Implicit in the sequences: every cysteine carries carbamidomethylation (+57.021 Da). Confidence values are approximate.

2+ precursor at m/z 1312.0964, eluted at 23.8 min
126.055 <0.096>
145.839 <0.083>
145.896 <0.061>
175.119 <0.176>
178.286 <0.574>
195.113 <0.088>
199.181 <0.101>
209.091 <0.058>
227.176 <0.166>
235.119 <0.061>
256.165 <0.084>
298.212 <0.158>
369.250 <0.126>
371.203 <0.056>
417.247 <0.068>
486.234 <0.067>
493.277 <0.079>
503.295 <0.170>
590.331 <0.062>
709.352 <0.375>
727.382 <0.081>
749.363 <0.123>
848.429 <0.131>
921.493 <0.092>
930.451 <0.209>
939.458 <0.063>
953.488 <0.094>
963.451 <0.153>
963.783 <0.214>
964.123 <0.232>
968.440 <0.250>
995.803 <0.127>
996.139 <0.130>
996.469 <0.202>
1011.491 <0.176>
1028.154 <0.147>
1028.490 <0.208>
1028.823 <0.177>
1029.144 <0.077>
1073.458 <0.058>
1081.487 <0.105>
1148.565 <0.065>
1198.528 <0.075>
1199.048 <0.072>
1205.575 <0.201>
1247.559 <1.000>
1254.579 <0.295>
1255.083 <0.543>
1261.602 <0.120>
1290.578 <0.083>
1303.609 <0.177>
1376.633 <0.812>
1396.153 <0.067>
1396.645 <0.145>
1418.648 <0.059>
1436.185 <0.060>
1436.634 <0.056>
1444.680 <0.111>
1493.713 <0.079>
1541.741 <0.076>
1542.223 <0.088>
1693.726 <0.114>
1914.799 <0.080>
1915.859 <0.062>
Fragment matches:
  175.12 y1
  417.25 y3
  709.35 y5
  1247.56 y9
  1693.73 y13
  968.44 y15++
  1254.58 y20++
  371.20 b3
  486.23 b4
  930.45 b8
  1261.60 b11
  1376.63 b12
  1255.08 y20++ isotope
Assignment: DVRDTTLEPYADPYYDYEIER
Conf.: near certain
Monoisotopic mass: 2622.1762 Da; Mass error: +0.8 ppm; Bond coverage: 10 of 20; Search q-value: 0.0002; From protein: Zinc finger CCCH domain-containing protein 18 (Zc3h18, Q0P678); Taxon: Mus musculus; Precursor neutral mass: 2622.178 Da; Order not shown by the fragments: V2-R3, L7-E8, P9-A11, P13-D16, Y17-E18, I19-E20

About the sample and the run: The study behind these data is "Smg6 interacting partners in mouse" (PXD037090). In terms of species, the sample is from Mus musculus. Recorded for this sample: material: chromatoid body from testis; genotype: control (Smg6 floxed, Ngn3-Cre negative); extract: DDX4 immunoprecipitation (chromatoid body isolation). Cleavage enzyme: trypsin. The spectra come from LTQ Orbitrap Elite, and fragmentation was by HCD.